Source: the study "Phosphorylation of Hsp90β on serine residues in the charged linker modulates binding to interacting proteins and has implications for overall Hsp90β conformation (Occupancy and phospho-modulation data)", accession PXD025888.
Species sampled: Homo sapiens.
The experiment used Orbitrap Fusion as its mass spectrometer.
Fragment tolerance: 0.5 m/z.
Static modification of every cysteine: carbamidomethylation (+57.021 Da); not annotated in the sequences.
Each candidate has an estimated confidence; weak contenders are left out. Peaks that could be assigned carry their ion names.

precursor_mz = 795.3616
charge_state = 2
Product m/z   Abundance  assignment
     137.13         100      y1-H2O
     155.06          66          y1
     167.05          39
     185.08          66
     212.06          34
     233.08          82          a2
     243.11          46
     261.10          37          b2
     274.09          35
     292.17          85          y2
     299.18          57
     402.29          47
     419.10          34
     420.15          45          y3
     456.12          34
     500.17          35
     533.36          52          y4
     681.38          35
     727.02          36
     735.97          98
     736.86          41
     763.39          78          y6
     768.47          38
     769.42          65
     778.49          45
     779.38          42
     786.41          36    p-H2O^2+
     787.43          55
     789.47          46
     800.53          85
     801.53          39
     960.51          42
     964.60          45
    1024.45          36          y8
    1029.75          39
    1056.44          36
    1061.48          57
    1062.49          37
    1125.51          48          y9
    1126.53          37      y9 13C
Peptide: EMGFTNM(+15.99)TEIQHK(+8.01)
Certainty: 0.99
PTMs: oxidation on M7 and a heavy SILAC label on K13; Chemical formula: C60[13C]6H104N16[15N]2O23S2; Precursor mass error: -1.2 ppm; Bond coverage: 8 of 12; Observed mass: 1588.709 Da